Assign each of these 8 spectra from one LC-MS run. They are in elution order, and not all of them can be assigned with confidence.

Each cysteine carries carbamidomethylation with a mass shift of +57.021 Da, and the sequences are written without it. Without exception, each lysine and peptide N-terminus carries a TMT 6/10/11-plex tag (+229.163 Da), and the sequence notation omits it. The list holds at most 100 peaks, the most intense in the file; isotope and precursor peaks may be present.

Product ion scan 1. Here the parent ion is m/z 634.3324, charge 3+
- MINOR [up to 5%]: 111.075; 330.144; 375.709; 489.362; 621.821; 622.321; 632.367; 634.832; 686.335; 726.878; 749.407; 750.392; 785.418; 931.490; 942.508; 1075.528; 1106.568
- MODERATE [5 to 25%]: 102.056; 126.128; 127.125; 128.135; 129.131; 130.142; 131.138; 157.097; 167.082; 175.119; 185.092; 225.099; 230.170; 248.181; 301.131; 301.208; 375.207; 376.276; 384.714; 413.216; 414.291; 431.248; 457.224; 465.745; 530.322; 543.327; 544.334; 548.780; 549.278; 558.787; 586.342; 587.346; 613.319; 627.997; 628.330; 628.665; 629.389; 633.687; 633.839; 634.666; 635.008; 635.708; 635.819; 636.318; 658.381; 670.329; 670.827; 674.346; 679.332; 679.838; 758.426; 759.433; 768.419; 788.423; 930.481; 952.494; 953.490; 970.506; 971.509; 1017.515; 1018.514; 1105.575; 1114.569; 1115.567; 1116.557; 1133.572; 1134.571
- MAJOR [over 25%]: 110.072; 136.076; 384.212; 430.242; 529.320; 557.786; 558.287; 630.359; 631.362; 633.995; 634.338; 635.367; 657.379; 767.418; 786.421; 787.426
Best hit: ALN[+0.9840]GAEPSYHSLPSAR as its M+1 isotope
Confidence in the match: 0.90
Other candidates: none close
Monoisotopic mass: 1898.9689 Da
Matched intensity: 84%
Peak annotations: 102.056 imm E, 110.072 imm H, 111.075 imm H iso1, 126.128 reporter ion, 127.125 reporter ion, 128.135 reporter ion, 129.131 reporter ion, 130.142 reporter ion, 131.138 reporter ion, 136.076 imm Y, 157.097 PS-28 internal, 167.082 PS-18 internal, 175.119 y1, 185.092 PS internal, 225.099 HS internal, 230.170 intact tag, 301.131 YH internal, 301.208 b1, 375.207 y7-18^2, 375.709 y7-18^2 iso1, 384.212 y7^2, 384.714 y7^2 iso1, 413.216 y4-17, 414.291 b2, 430.242 y4, 431.248 y4 iso1, 465.745 y8^2, 529.320 b3, 530.322 b3 iso1, 543.327 y5, 544.334 y5 iso1, 548.780 y10-18^2, 549.278 y10-18^2 iso1, 557.786 y10^2, 558.287 y10^2 iso1, 558.787 y10^2 iso2, 586.342 b4, 587.346 b4 iso1, 627.997 precursor-18^3, 628.330 precursor-18^3 iso1, 628.665 precursor-18^3 iso2, 630.359 y6, 631.362 y6 iso1, 632.367 y6 iso2, 633.995 precursor^3, 657.379 b5, 658.381 b5 iso1, 670.329 b11-18^2, 670.827 b11-18^2 iso1, 679.332 b11^2, 679.838 b11^2 iso1, 686.335 y13^2, 726.878 b12-18^2, 749.407 y7-18, 750.392 y7-17, 758.426 a6, 759.433 a6 iso1, 767.418 y7, 768.419 y7 iso1, 786.421 b6, 787.426 b6 iso1, 788.423 b6 iso2, 930.481 y8, 931.490 y8 iso1, 942.508 a8, 952.494 b8-18, 953.490 b8-18 iso1, 970.506 b8, 971.509 b8 iso1, 1017.515 y9, 1018.514 y9 iso1, 1105.575 a9, 1114.569 y10, 1115.567 y10 iso1, 1133.572 b9, 1134.571 b9 iso1

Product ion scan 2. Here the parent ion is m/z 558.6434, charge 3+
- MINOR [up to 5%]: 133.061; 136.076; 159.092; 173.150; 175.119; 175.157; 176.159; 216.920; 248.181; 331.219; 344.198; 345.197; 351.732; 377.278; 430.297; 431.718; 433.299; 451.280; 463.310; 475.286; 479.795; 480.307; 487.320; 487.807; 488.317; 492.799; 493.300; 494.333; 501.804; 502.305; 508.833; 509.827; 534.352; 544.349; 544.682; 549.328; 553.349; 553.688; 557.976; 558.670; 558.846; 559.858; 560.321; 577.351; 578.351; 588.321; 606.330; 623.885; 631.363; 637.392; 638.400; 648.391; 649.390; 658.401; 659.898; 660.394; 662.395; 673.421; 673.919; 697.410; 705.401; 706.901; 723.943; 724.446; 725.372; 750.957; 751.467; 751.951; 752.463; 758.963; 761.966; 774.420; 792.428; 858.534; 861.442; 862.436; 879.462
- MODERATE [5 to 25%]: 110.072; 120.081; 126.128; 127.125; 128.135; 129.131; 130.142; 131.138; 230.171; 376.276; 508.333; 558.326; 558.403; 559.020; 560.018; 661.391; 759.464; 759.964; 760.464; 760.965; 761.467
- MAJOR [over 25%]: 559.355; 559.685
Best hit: SSTTVSSFANSK
Confidence in the match: 0.99
Other candidates: none close
Monoisotopic mass: 1672.9038 Da
Matched intensity: 25%
Protein: Cullin-4B (Cul4b, A6JMK5)
Peak annotations: 120.081 imm F, 126.128 reporter ion, 127.125 reporter ion, 128.135 reporter ion, 129.131 reporter ion, 130.142 reporter ion, 131.138 reporter ion, 230.171 intact tag, 376.276 y1, 377.278 y1 iso1, 463.310 y2, 560.321 y3-17, 577.351 y3, 578.351 y3 iso1, 588.321 b4-18, 606.330 b4, 631.363 y4-17, 648.391 y4, 649.390 y4 iso1, 705.401 b5, 774.420 b6-18, 792.428 b6, 861.442 b7-18, 879.462 b7

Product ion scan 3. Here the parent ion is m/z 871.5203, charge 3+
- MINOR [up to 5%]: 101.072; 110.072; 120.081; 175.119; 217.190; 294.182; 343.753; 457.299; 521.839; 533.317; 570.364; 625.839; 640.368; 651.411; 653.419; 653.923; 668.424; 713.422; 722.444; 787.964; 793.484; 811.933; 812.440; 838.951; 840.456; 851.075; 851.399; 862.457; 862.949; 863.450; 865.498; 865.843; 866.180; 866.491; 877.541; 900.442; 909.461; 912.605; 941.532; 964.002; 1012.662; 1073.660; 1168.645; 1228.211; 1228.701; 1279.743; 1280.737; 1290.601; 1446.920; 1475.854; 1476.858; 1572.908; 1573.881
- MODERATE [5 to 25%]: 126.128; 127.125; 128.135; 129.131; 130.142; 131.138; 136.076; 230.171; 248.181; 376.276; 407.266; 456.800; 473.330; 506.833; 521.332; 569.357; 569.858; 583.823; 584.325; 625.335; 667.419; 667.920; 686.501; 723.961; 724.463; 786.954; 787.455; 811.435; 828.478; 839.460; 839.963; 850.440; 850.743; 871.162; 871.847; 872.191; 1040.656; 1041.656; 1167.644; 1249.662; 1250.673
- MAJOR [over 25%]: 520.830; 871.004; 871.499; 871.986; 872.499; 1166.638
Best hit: unassigned

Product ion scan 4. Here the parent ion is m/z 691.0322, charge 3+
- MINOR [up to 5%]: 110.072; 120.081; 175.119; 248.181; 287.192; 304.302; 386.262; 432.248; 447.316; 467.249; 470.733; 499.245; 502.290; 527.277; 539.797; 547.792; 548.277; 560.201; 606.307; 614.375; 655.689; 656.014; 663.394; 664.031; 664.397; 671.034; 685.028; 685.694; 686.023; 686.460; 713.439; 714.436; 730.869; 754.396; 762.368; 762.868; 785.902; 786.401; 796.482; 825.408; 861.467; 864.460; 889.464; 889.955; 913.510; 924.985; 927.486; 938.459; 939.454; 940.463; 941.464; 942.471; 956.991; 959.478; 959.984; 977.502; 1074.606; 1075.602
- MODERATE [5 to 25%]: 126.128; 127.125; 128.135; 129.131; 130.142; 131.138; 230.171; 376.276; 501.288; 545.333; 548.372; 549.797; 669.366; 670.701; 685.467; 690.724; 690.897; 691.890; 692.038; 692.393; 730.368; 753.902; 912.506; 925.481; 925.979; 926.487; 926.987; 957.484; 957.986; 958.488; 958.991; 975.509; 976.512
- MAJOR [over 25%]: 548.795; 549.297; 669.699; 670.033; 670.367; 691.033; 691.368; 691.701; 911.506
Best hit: GVDIVM[+15.9949]DPLGGSDTAK and a sodium ion in place of a proton (+21.982 Da), position not fixed by the fragments
Confidence in the match: 0.90
Other candidates: none close
Protein: Synaptic vesicle membrane protein VAT-1 homolog (Vat1, Q3MIE4)
Peak annotations: 126.128 reporter ion, 127.125 reporter ion, 128.135 reporter ion, 129.131 reporter ion, 130.142 reporter ion, 131.138 reporter ion, 230.171 intact tag, 287.192 b1, 376.276 y1, 386.262 b2, 447.316 y2, 501.288 b3, 502.290 b3 iso1, 539.797 y9-18^2, 548.372 y3, 548.795 y9^2, 549.297 y9^2 iso1, 549.797 y9^2 iso2, 606.307 y10^2, 614.375 b4, 669.699 precursor-64^3, 670.033 precursor-64^3 iso1, 670.367 precursor-64^3 iso2, 670.701 precursor-64^3 iso3, 685.028 precursor-18^3, 691.033 precursor^3, 691.368 precursor^3 iso1, 691.701 precursor^3 iso2, 692.038 precursor^3 iso3, 713.439 b5, 714.436 b5 iso1, 753.902 y13-64^2, 785.902 y13^2, 786.401 y13^2 iso1, 796.482 b6-64, 911.506 b7-64, 912.506 b7-64 iso1, 913.510 b7-64 iso2, 957.484 b7-18, 958.488 b7-18 iso1, 975.509 b7, 976.512 b7 iso1

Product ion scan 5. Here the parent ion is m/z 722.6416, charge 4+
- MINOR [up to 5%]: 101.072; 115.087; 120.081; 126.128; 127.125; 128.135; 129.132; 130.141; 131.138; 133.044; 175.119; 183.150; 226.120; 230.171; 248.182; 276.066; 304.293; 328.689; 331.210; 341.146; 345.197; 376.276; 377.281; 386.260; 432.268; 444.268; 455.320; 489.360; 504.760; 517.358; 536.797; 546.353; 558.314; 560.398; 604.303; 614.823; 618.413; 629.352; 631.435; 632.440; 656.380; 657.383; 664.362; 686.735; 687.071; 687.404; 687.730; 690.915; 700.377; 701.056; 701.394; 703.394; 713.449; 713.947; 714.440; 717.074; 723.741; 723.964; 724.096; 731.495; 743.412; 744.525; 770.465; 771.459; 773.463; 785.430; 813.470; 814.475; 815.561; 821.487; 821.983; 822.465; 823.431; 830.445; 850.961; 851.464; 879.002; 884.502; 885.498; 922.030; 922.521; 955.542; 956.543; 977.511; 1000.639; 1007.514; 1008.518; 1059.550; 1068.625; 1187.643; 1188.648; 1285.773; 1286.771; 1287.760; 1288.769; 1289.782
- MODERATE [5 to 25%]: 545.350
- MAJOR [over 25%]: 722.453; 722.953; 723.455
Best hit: TTLPQDCSNPKPIFSSPIN[+0.9840]GVR
Confidence in the match: 0.99
Other candidates: none close
Monoisotopic mass: 2886.5315 Da
Matched intensity: 19%
Protein: Beta-galactosidase (Glb1, A6I3N5)
Peak annotations: 101.072 imm Q, 120.081 imm F, 126.128 reporter ion, 127.125 reporter ion, 128.135 reporter ion, 129.132 reporter ion, 130.141 reporter ion, 131.138 reporter ion, 133.044 imm C(cam), 175.119 y1, 230.171 intact tag, 328.689 y6^2, 331.210 y3, 341.146 PQD internal, 432.268 b2, 517.358 a3, 536.797 y10-18^2, 545.350 b3, 546.353 b3 iso1, 656.380 y6, 657.383 y6 iso1, 743.412 y7, 770.465 b5, 821.487 y13^2, 821.983 y13^2 iso1, 830.445 y8, 850.961 b11^2, 851.464 b11^2 iso1, 885.498 b6, 922.030 y15^2, 977.511 y9, 1059.550 y17^2, 1187.643 y11, 1188.648 y11 iso1

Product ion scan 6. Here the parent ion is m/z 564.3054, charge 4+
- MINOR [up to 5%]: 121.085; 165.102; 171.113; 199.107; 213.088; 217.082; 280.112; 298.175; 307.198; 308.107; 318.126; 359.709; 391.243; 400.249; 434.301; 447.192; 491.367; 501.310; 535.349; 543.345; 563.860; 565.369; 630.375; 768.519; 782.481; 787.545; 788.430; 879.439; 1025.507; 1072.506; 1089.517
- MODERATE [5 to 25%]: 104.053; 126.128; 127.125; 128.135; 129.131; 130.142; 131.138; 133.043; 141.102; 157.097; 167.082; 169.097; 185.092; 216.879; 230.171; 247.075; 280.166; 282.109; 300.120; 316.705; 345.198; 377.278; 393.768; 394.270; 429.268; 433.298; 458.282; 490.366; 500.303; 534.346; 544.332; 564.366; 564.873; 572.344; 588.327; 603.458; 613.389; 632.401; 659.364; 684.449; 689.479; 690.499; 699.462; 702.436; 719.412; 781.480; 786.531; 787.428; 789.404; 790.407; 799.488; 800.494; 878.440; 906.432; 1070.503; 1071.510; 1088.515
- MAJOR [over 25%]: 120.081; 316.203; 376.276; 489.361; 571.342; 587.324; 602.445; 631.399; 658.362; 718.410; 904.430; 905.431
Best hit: AQAAFCFSETIPAPTGK
Confidence in the match: 0.99
Other candidates: none close
Monoisotopic mass: 2253.1869 Da
Matched intensity: 43%
Protein: Somatotropin (Gh1, P01244)
Peak annotations: 120.081 imm F, 121.085 imm F iso1, 126.128 reporter ion, 127.125 reporter ion, 128.135 reporter ion, 129.131 reporter ion, 130.142 reporter ion, 131.138 reporter ion, 133.043 imm C(cam), 230.171 intact tag, 307.198 y4-18^2, 316.203 y4^2, 316.705 y4^2 iso1, 376.276 y1, 377.278 y1 iso1, 391.243 y6-18^2, 400.249 y6^2, 429.268 b2, 433.298 y2, 434.301 y2 iso1, 500.303 b3, 501.310 b3 iso1, 534.346 y3, 535.349 y3 iso1, 543.345 a4, 571.342 b4, 572.344 b4 iso1, 613.389 y4-18, 631.399 y4, 632.401 y4 iso1, 702.436 y5, 718.410 b5, 719.412 b5 iso1, 781.480 y6-18, 782.481 y6-18 iso1, 799.488 y6, 800.494 y6 iso1, 878.440 b6, 879.439 b6 iso1, 1025.507 b7

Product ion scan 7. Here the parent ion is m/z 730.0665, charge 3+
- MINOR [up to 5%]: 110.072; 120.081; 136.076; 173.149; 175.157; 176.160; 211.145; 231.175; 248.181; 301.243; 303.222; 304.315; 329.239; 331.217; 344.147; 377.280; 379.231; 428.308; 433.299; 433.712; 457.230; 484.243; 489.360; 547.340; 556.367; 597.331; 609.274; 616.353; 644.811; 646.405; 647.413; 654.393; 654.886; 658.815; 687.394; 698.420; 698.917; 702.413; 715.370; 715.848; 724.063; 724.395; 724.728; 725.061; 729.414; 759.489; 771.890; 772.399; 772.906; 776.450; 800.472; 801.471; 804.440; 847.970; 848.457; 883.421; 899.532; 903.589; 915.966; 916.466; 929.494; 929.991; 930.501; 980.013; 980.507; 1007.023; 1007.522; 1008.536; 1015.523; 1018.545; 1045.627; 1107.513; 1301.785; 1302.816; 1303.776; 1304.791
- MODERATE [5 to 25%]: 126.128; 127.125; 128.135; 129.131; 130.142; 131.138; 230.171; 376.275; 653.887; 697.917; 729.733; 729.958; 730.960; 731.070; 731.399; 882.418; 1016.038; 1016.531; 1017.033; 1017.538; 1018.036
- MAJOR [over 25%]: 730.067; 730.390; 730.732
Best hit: no peptide assigned

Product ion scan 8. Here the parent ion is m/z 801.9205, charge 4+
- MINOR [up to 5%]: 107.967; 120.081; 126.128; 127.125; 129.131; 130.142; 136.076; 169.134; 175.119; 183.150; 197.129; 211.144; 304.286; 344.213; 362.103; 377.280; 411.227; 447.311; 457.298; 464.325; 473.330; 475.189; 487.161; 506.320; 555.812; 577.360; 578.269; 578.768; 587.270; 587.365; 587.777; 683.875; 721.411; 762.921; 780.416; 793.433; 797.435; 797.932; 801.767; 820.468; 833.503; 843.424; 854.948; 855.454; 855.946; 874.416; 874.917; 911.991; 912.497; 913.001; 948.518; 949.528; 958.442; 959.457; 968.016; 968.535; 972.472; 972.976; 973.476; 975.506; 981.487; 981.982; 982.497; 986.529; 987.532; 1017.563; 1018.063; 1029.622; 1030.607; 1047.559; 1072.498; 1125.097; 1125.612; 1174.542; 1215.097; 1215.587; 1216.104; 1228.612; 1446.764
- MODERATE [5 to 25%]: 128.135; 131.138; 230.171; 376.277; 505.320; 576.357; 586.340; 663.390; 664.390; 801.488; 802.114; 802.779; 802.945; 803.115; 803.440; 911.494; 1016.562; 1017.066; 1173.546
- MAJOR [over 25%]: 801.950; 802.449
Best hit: not identified

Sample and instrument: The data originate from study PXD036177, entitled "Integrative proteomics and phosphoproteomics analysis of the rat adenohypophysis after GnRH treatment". The sample is from Rattus norvegicus. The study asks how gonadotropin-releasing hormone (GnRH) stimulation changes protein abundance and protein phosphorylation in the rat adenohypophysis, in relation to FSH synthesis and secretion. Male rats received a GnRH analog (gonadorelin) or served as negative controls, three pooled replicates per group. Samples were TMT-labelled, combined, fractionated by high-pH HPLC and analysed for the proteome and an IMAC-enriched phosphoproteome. Sample details: material: adenohypophysis; multiplexed conditions: negative control and GnRH (gonadorelin) treated. Peptides were produced with trypsin as the protease. The peptide ions were fragmented by HCD; the mass spectrometer was Q Exactive HF.